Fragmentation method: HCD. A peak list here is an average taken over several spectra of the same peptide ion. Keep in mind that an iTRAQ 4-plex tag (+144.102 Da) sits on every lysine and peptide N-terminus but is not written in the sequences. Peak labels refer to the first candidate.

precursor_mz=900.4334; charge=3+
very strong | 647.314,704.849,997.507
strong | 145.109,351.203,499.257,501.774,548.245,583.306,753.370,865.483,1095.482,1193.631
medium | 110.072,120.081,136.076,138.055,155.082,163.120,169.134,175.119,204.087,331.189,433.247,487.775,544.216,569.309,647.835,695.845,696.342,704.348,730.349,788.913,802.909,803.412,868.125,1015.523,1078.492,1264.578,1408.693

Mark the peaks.
175.119 y1 +R
647.314 y6
1095.482 y10
548.245 y10(2+)
331.189 b1 +W
865.483 b4 +FKD
433.247 b4(2+)
501.774 b5(2+) +H
583.306 b6(2+) +Y
1408.693 b8 +QD
704.849 b8(2+)
753.370 b9(2+) +P
802.909 b10(2+) +V
730.349 y7-H3PO4
997.507 y10-H3PO4
499.257 y10-H3PO4(2+)
1193.631 y12-H3PO4
695.845 b8-H2O(2+)
696.342 b8-NH3(2+)
155.082 internal-PG
351.203 internal-PVPG
544.216 internal-DHYQ
110.072 imm. H
120.081 imm. F
136.076 imm. Y
145.109 tag ion
803.412 b10(2+) M+1

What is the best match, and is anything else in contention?
WFKDHYQDPVPGIT[Phospho]PSSSNR [probable, 95%]

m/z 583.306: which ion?
m/z 583.306 represents b6(2+), namely the first 6 residues (WFKDHY), charge 2+.